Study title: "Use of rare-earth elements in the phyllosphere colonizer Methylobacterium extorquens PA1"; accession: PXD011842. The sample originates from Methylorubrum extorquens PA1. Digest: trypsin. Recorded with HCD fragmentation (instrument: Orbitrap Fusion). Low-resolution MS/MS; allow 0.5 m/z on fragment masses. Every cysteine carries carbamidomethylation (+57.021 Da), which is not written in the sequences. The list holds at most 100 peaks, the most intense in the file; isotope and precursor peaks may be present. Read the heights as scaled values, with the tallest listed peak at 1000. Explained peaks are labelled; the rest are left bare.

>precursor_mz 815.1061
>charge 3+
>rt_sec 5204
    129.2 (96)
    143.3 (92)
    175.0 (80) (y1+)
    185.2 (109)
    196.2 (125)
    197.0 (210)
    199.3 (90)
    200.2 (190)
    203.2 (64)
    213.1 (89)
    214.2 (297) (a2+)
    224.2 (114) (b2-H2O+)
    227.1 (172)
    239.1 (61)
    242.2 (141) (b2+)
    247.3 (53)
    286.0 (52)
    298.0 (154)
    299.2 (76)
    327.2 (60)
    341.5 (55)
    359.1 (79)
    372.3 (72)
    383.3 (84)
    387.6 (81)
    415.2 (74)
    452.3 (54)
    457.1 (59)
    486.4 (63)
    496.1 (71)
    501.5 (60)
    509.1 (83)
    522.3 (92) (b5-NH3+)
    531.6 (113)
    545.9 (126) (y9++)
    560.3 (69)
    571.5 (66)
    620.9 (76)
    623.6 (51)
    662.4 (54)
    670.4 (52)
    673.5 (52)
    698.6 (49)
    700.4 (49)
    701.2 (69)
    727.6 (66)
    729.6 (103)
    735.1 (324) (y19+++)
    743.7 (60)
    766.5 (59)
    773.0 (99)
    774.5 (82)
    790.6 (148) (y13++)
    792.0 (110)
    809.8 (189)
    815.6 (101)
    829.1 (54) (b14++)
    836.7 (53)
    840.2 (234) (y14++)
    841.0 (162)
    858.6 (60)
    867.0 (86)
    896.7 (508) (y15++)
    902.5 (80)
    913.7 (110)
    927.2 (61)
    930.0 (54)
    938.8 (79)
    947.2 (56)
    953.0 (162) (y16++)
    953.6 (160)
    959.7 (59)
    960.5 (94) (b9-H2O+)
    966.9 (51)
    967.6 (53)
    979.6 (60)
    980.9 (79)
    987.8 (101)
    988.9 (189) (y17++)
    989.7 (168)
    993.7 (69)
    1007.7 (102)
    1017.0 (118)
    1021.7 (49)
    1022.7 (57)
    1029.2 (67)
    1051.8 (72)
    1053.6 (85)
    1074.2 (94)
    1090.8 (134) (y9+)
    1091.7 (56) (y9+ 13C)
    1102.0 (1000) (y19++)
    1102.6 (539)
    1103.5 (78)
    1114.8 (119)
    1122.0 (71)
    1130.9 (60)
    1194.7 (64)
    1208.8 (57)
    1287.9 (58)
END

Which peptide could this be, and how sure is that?
QLPEALLVNPYDRFEVAEAIR [firm]